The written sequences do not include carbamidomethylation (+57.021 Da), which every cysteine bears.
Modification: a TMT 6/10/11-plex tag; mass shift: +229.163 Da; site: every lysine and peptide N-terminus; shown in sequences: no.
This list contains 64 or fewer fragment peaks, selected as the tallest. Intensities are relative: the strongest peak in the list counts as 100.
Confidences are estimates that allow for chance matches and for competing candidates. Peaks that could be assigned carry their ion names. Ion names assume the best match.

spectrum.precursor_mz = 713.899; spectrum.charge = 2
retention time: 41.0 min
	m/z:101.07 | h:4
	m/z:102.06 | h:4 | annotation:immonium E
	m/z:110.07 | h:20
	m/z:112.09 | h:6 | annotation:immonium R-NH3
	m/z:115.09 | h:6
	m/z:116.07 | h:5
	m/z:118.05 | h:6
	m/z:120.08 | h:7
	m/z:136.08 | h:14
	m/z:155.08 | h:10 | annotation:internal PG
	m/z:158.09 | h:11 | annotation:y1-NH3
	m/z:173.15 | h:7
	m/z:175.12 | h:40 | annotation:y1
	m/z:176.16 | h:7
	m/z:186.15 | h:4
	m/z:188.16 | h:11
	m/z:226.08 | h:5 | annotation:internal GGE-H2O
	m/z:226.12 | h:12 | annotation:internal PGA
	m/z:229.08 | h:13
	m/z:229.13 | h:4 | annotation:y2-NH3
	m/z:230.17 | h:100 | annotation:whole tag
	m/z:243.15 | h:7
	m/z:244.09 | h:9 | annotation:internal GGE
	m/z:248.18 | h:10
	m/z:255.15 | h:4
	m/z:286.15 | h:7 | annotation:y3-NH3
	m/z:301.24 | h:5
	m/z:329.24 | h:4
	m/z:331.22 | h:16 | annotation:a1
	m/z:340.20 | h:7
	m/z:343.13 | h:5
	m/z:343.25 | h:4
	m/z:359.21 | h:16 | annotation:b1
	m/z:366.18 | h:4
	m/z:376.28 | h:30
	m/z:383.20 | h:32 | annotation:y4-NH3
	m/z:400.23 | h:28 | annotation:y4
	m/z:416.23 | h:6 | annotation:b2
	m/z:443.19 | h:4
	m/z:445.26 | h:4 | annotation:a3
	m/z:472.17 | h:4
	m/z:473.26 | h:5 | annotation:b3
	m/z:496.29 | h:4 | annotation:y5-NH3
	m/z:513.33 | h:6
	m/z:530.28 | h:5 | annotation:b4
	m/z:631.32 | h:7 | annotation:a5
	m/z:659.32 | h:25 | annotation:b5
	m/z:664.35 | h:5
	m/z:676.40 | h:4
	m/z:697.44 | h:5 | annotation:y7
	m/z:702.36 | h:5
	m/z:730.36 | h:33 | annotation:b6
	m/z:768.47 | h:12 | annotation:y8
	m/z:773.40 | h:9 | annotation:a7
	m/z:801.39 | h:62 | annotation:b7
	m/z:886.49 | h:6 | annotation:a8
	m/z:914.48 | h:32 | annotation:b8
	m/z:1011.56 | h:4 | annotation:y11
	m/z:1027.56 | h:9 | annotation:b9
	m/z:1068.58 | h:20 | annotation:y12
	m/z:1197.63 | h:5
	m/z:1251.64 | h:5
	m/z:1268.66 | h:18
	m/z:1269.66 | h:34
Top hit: EGGGEAALLPGAR
Est. probability: 0.99
PTMs: only the fixed ones; Elemental formula: C58[13C]4H104N17[15N]O20; Monoisotopic mass: 1425.7779 Da; Bond coverage: 10 of 12; From protein: Induced myeloid leukemia cell differentiation protein Mcl-1 homolog (Mcl1, P97287); Species: Mus musculus; Measured neutral mass: 1425.783 Da

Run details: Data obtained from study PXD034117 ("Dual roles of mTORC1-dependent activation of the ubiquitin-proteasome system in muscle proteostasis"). Organism(s): Mus musculus. Conditions of this sample: material: skeletal muscle. Cleaved with trypsin. Spectra from Q Exactive HF.